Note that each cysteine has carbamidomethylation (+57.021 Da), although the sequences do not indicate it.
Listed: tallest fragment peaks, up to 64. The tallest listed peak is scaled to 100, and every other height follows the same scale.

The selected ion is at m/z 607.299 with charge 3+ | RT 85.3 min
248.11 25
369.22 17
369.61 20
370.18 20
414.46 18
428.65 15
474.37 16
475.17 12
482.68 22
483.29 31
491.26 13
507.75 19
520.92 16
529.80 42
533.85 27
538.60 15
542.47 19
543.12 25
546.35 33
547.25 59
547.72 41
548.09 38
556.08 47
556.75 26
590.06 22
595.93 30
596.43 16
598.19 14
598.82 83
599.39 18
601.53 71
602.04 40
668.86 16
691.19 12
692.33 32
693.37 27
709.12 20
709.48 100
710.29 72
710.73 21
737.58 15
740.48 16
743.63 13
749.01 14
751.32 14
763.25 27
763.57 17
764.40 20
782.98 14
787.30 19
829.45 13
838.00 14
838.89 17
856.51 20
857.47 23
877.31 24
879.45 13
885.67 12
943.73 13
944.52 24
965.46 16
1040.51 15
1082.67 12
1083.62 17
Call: KYDADVANSFYNLATK
Confidence in the match: high, 99%
PTMs: none; Monoisotopic mass: 1818.8788 Da; Intensity explained: 26%; Bonds covered: 8 of 15; Taxon: Prymnesium parvum; Observed mass: 1818.875 Da
Matched peaks: 248.11 = y2; 482.68 = b9²⁺; 546.35 = y5; 547.25 = b10-H2O²⁺; 601.53 = precursor-H2O³⁺; 692.33 = b6; 709.48 = y6; 751.32 = b13²⁺; 763.25 = b7; 856.51 = y7; 877.31 = b8

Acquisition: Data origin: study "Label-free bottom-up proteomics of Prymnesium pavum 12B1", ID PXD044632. organism=Prymnesium parvum. Experimental condition: strain: 12B1; material: lyophilized cell pellet; extract: tryptic peptides (urea/SDS lysate). Proteolysis was carried out with trypsin. Spectra were recorded on Orbitrap Fusion using CID fragmentation. Expect fragment mass errors of up to 0.5 m/z.